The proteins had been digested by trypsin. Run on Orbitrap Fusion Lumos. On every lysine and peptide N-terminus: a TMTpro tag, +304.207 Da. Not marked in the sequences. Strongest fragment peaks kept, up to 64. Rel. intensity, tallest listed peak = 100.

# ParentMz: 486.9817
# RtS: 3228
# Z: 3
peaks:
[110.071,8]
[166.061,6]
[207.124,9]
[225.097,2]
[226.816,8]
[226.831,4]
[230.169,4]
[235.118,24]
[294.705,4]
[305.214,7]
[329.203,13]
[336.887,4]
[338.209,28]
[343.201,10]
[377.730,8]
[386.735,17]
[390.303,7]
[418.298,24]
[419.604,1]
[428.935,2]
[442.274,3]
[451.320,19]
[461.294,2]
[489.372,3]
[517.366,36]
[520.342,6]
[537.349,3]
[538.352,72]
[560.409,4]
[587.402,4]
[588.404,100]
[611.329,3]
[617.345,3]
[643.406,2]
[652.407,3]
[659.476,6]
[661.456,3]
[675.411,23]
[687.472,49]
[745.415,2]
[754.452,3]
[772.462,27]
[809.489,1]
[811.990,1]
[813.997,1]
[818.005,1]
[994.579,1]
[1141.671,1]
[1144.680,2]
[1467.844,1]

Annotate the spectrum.
110.071 = H immonium | 207.124 = internal-PH-CO | 225.097 = internal-HS | 235.118 = internal-PH | 305.214 = intact tag | 329.203 = y3-H2O^2+ | 338.209 = y3^2+ | 377.730 = y4-H2O^2+ | 386.735 = y4^2+ | 390.303 = a1 | 418.298 = b1 | 451.320 = y1 | 461.294 = b6^2+ | 489.372 = a2 | 517.366 = b2 | 520.342 = y2-H2O | 538.352 = y2 | 560.409 = a3 | 588.404 = b3 | 659.476 = a4 | 675.411 = y3 | 687.472 = b4 | 754.452 = y4-H2O | 772.462 = y4

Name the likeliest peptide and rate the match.
* LVAVPHSK (confident, 99%)

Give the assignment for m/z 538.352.
m/z 538.352 = y2; the last 2 residues (SK), charge 1+.

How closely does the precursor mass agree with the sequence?
The computed m/z is 486.9811; the error is therefore +1.2 ppm.